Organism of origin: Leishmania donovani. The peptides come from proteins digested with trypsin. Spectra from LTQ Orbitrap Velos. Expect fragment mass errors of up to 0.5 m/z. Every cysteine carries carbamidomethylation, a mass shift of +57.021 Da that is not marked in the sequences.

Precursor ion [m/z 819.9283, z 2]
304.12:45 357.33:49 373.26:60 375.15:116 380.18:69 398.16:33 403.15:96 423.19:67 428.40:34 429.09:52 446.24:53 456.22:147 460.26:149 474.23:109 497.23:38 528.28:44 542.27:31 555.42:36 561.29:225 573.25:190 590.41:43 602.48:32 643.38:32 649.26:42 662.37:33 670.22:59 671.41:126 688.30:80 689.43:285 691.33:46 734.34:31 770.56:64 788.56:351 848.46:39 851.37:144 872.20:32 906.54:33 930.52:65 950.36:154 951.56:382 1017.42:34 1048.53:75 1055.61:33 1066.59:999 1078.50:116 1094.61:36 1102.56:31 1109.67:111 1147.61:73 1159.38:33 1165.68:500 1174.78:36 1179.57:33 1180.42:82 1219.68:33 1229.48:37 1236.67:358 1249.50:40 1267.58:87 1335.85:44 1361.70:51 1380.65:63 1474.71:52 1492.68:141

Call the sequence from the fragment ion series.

The uncharged mass of the precursor at m/z 819.9283 (2+) is 1637.842 Da.

From the C-terminus, the y series, with water plus one proton (19.018) as its origin:
y(n) 373.26: +354.24 = a gap that this step does not resolve
y(n) 460.26: +87.00 = S
y(n) 561.29: +101.03 = T
y(n) 689.43: +128.14 = K/Q
y(n) 788.56: +99.13 = V
y(n) 951.56: +163.00 = Y
y(n) 1066.59: +115.03 = D
y(n) 1165.68: +99.09 = V
y(n) 1236.67: +70.99 = A
y(n) 1335.85: +99.18 = V
Taking the last y ion from MH+ leaves 303.00 = tentatively F + R, or M(+15.99) + R, order unknown

b ions in order from the N-terminus, measured from a proton (1.007):
b(n) 304.12: +303.11 = tentatively F + R, or M(+15.99) + R, order unknown
b(n) 403.15: +99.03 = V
b(n) 474.23: +71.08 = A
b(n) 573.25: +99.02 = V
b(n) 688.30: +115.05 = D
b(n) 851.37: +163.07 = Y
b(n) 950.36: +98.99 = V
b(n) 1078.50: +128.14 = K/Q
b(n) 1179.57: +101.07 = T
b(n) 1492.68: +313.11 = a gap that this step does not resolve
Final b -> MH+ less water: 128.16 = K/Q

The complement of y 373.26 lies 226.08 from b 1492.68: tentatively E + P, or L/I + L/I, order unknown

That gives [303.11]VAVDYV(K/Q)TS[226.08](K/Q); these steps do not settle the rest.

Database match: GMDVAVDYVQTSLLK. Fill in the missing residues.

The gap of 303.11 is GMD, calculated 303.089.
The gap of 226.08 is LL, calculated 226.168.
Total: 1637.833 Da calculated, 1637.842 Da from the precursor.

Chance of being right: 0.99
Matched peaks: 1066.59 = y9, 1165.68 = y10, 951.56 = y8, 1236.67 = y11, 788.56 = y7, 689.43 = y6, 561.29 = y5, 573.25 = b6, 950.36 = b9, 460.26 = y4, 456.22 = b5-H2O, 851.37 = b8, 1492.68 = b14, 671.41 = y6-H2O, 375.15 = a4, 1078.50 = b10, 474.23 = b5, 403.15 = b4, 688.30 = b7, 1048.53 = y9-H2O, 1147.61 = y10-H2O, 770.56 = y7-H2O, 373.26 = y3, 670.22 = b7-H2O, 446.24 = a5, 1474.71 = b14-H2O, 1361.70 = b13-H2O, 304.12 = b3, 1335.85 = y12, 1249.50 = b12-NH3, 1179.57 = b11, 1219.68 = y11-NH3